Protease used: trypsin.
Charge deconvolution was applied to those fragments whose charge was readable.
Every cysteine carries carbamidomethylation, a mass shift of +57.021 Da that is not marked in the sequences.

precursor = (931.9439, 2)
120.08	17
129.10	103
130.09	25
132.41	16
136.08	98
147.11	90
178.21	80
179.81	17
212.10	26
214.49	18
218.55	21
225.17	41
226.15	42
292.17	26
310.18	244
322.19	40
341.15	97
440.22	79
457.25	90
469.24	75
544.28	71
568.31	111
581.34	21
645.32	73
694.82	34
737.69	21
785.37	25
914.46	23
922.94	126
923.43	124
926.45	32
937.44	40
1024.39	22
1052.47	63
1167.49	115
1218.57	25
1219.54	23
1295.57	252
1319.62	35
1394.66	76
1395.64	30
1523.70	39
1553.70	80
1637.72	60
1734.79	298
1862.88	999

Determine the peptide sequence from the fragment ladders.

The precursor appears at m/z 931.9439 with charge 2+; its neutral mass is 1861.873 Da.

The y ions, taken from the C-terminus, build up from water plus a proton (19.018):
y1 147.11: +128.09 = K
y2 310.18: +163.07 = Y
y3 457.25: +147.07 = F
y4 544.28: +87.03 = S
y5 645.32: +101.04 = T
y7 937.44: +292.12 = a gap consistent with E + Y
y8 1052.47: +115.03 = D
y9 1167.49: +115.02 = D
y10 1295.57: +128.08 = K
y? 1637.72: +342.15 = an unassigned stretch
y? 1734.79: +97.07 = P
Spacing between the final y ion and MH+: 128.09 = K

Stepping through the b ions from the N-terminus, beginning from a proton (1.007):
b2 226.15: +225.14 = a gap consistent with K + P
b4 469.24: +243.09 = a gap consistent with D + Q, or E + N, or G + W
b5 568.31: +99.07 = V
b? 926.45: +358.14 = an unassigned stretch
b? 1218.57: +292.12 = a gap consistent with E + Y
b? 1319.62: +101.05 = T
b? 1553.70: +234.08 = a gap consistent with M(+15.99) + S
Final b -> MH+ less water: 291.17 = a gap consistent with K + Y

What the steps support is KP[243.09]VKDD[292.12]TSFYK; they leave the rest open.

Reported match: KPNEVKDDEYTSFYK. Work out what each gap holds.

NE weighs 243.086, for the gap of 243.09.
EY weighs 292.106, for the gap of 292.12.
Its calculated mass is 1861.873 Da, and the precursor gives 1861.873.

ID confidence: near certain, 99%
Identified fragments:
- 120.08: imm F
- 129.10: y1-H2O
- 130.09: y1-NH3
- 136.08: imm Y
- 147.11: y1
- 212.10: int PN
- 226.15: b2
- 292.17: y2-H2O
- 310.18: y2
- 322.19: b3-H2O
- 341.15: int PNE
- 440.22: y3-NH3
- 457.25: y3
- 469.24: b4
- 544.28: y4
- 568.31: b5
- 645.32: y5
- 694.82: b12-H2O²⁺
- 922.94: parent-H2O²⁺
- 923.43: parent-NH3²⁺
- 926.45: b8
- 937.44: y7
- 1052.47: y8
- 1167.49: y9
- 1218.57: b10
- 1295.57: y10
- 1319.62: b11
- 1394.66: y11
- 1523.70: y12
- 1553.70: b13
- 1637.72: y13
- 1734.79: y14
- 1862.88: parent